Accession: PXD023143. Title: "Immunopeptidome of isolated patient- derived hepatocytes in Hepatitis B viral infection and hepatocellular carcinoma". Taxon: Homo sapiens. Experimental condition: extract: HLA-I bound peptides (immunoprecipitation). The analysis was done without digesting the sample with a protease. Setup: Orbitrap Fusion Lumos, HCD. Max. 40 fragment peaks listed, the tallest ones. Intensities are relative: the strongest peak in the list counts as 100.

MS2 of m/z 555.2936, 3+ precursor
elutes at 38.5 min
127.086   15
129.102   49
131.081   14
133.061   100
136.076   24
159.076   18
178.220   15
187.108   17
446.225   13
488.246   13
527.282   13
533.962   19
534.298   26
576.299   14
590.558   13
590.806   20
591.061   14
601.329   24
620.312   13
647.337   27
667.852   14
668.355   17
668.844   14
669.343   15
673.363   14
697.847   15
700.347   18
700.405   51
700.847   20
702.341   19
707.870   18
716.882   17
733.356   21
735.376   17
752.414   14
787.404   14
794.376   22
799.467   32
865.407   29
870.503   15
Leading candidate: ASNSKIVVAM(ox)AKESVN (0.99)
Chemical formula: C69H122N20O25S; Error: -1.3 ppm; Explained intensity: 55%; Bonds covered: 11 of 15; Protein: Enoyl-CoA hydratase, mitochondrial (ECHS1, P30084); Location: 230-245; Residues the ladder does not order: A1-S2, N3-K5, K12-E13
Peaks accounted for:
ion	m/z
y1	133.061
b7	700.405
b8	799.467
y8	865.407
y6	647.337
precursor-CH4SO^3 M+1	534.298
b6	601.329
y7	794.376
precursor-CH4SO^3	533.962
b14-H2O^2	707.870
b2	159.076
b14^2	716.882
internal SV	187.108
b9	870.503
y5	576.299
a2	131.081
b13^2	673.363
b5	488.246